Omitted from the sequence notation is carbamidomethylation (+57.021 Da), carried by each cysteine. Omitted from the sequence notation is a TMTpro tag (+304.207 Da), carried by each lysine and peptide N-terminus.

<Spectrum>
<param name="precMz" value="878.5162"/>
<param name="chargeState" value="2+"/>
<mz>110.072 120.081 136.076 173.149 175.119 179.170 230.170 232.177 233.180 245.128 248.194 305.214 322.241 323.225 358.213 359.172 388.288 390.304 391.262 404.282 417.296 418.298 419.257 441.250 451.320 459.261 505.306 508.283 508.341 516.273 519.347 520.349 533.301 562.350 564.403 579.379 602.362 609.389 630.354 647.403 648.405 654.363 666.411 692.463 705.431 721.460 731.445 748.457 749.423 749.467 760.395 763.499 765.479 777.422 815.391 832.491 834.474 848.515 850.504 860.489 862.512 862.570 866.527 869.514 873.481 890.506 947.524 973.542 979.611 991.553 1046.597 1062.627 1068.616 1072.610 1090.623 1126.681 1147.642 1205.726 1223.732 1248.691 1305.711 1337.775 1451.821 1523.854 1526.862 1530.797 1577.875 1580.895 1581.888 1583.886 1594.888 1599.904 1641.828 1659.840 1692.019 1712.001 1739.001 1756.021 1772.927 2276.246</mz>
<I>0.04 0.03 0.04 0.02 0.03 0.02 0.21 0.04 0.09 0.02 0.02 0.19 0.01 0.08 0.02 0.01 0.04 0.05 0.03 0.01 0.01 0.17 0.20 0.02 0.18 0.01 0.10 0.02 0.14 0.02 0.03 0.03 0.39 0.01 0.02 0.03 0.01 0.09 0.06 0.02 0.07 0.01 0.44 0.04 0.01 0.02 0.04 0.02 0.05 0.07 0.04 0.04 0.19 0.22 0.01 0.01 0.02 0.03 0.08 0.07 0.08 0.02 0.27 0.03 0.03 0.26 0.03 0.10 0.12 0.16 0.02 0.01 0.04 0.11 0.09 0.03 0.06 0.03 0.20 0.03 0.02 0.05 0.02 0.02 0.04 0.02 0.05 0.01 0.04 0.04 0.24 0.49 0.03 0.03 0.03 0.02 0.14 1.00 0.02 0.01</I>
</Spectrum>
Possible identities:
  NNPFLTVGTGK, probability 0.99
Precursor mass error: +0.1 ppm; Bonds covered: 10 of 10; From protein: F-box/WD repeat-containing protein 12 isoform X1 (FBXW12, A0A9F5J144); Location: 234-244; Species: Python bivittatus; Observed mass: 1755.018 Da; Residues whose order the peaks leave open: none
Peak labels: {"Imm-F": 120.081, "int(PF)": 245.128, "intact tag": 305.214, "int(PFL)": 358.213, "int(NPF)": 359.172, "a_1": 391.262, "b_1": 419.257, "y_1": 451.320, "int(PFLT)": 459.261, "a_2": 505.306, "y_2": 508.341, "b_2-NH3": 516.273, "b_2": 533.301, "a_3": 602.362, "y_3": 609.389, "b_3": 630.354, "y_4-H2O": 648.405, "y_4": 666.411, "y_5-NH3": 748.457, "a_4": 749.423, "b_4-NH3": 760.395, "y_5": 765.479, "b_4": 777.422, "y_6-H2O": 848.515, "a_5": 862.512, "y_6": 866.527, "parent-H2O²⁺": 869.514, "b_5-NH3": 873.481, "b_5": 890.506, "b_6-H2O": 973.542, "y_7": 979.611, "b_6": 991.553, "a_7": 1062.627, "b_7-H2O": 1072.610, "b_7": 1090.623, "y_8": 1126.681, "b_8": 1147.642, "y_9-H2O": 1205.726, "y_9": 1223.732, "b_9": 1248.691, "b_10": 1305.711, "y_10": 1337.775, "parent": 1756.021}

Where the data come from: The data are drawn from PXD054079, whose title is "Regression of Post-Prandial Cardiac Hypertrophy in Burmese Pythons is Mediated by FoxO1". Organism of origin: Python bivittatus. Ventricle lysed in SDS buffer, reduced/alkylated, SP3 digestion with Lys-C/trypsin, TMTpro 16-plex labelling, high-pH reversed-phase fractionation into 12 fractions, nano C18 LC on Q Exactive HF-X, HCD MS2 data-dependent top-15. The proteins were cleaved with trypsin. Instrument | Q Exactive HF-X. Where isotope peaks gave a fragment's charge, it was converted to its singly charged m/z.